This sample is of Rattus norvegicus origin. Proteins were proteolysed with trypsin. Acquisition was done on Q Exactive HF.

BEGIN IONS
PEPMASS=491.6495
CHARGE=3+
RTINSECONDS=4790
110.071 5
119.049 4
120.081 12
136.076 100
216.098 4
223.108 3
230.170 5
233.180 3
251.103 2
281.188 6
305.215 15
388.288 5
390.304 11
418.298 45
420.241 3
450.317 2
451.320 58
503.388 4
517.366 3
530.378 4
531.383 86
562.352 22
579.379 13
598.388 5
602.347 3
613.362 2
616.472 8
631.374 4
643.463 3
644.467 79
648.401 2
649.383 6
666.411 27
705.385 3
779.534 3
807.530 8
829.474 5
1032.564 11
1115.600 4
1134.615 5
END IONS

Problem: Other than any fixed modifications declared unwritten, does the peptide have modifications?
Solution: Yes, the peptide has a TMTpro tag on the N-terminus and a TMTpro tag on K7.

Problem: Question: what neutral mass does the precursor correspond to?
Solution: 1471.927 Da; that is (m/z − 1.00728) times 3.

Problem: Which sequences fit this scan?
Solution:
* [+304.2071]-ILLYSQK[+304.2071], 99%

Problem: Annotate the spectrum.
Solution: {"136.076": "immonium Y", "216.098": "internal SQ", "223.108": "internal YS-CO", "251.103": "internal YS", "305.215": "tag ion", "390.304": "a1", "418.298": "b1", "451.320": "y1", "503.388": "a2", "531.383": "b2", "562.352": "y2-NH3", "579.379": "y2", "616.472": "a3", "644.467": "b3", "648.401": "y3-H2O", "649.383": "y3-NH3", "666.411": "y3", "779.534": "a4", "807.530": "b4", "829.474": "y4"}

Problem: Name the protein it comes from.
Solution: P-type phospholipid transporter (Abca1, A0A8I5ZLK5), residues 112 to 118.

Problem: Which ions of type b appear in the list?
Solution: b1, b2, b3 and b4.

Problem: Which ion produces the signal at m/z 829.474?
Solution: Identity of m/z 829.474: y4 - the last 4 residues (YSQK), charge 1+.

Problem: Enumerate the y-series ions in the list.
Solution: y1, y2, y3 and y4.